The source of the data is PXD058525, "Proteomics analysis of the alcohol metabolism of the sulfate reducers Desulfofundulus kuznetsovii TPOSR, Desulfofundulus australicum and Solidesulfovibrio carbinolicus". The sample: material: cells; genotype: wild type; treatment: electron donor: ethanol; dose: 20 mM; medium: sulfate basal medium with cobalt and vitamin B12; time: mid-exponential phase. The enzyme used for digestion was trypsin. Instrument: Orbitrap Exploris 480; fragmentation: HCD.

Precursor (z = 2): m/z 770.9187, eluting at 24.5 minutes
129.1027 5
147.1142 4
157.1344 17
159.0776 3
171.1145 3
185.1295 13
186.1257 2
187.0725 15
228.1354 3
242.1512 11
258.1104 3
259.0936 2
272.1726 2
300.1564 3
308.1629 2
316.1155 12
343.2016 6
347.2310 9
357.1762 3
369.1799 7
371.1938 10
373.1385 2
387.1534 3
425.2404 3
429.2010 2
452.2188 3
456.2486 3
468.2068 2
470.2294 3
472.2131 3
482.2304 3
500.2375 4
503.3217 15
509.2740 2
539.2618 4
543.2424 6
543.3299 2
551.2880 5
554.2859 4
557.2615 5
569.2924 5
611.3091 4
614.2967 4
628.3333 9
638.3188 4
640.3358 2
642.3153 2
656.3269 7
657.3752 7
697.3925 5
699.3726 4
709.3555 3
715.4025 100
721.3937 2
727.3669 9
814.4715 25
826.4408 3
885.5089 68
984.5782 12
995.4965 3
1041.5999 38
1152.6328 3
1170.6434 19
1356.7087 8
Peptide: ALGEEGVAVPDGVTVK
Confidence in the match: 99%
Not ruled out: none
Molecular formula: C67H113N17O24 | Precursor error: +5.5 ppm | Matched intensity: 87% | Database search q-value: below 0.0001 | Neutral mass: 1539.823 Da | Order not fixed by the main ion series: A1-L2, P10-D11, G12-V13, T14-V15
Marked peaks: 715.4025 (y7), 885.5089 (y9), 1041.5999 (y11), 814.4715 (y8), 1170.6434 (y12), 157.1344 (a2), 187.0725 (internal GE), 503.3217 (y5), 185.1295 (b2), 316.1155 (internal GEE), 984.5782 (y10), 242.1512 (b3), 371.1938 (b4), 347.2310 (y3), 727.3669 (b8), 628.3333 (a7), 1356.7087 (y14), 369.1799 (internal VPDG), 656.3269 (b7), 343.2016 (a4), 129.1027 (y1-H2O), 569.2924 (internal PDGVTV), 557.2615 (b6), 697.3925 (y7-H2O), 500.2375 (b5), 147.1142 (y1), 638.3188 (b7-H2O), 699.3726 (a8), 300.1564 (internal LGE), 470.2294 (internal PDGVT), 1152.6328 (y12-H2O), 709.3555 (b8-H2O), 826.4408 (b9), 228.1354 (internal GVA), 482.2304 (b5-H2O), 171.1145 (internal LG), 357.1762 (internal EGVA), 159.0776 (internal GE-CO), 259.0936 (internal EE), 373.1385 (internal GEEG), 429.2010 (internal LGEE)